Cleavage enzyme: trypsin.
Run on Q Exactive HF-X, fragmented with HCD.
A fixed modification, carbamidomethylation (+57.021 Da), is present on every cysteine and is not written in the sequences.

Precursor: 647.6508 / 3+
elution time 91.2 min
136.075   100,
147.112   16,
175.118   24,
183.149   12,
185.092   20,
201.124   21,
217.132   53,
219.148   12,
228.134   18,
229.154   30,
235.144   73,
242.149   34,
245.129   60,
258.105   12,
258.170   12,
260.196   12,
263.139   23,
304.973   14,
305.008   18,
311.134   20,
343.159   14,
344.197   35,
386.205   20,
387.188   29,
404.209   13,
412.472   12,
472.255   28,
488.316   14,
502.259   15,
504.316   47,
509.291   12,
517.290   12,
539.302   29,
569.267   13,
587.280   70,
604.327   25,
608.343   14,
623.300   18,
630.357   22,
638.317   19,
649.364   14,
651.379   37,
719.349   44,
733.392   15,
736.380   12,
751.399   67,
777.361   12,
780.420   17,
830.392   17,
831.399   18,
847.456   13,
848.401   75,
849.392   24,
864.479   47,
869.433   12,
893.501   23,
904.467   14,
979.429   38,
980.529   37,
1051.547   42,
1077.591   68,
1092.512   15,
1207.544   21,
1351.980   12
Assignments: y1 +K (147.112); y3 +QE (404.209); y4 +L (517.290); y5 +S (604.327); y6 +D (719.349); y7 +E (848.401); y8 +M (979.429); y9 +L (1092.512); y10 +D (1207.544); b2 +YV (263.139); b7 (849.392); y3-H2O (386.205); y3-NH3 (387.188); y7-H2O (830.392); b2-H2O (245.129); b7-H2O (831.399); a2 (235.144); int(VQD) (343.159); int(PFVQ) (472.255); int(PFVQD) (587.280); Y immonium (136.075)
Best match: YVPFVQDLMEDSLQEK
Match probability: 99%
Precursor error: +3.5 ppm
Explained intensity: 42%
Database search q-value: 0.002
Observed mass: 1939.931 Da
Residues the ladder does not order: Y1-V2, P3-Q6, Q14-E15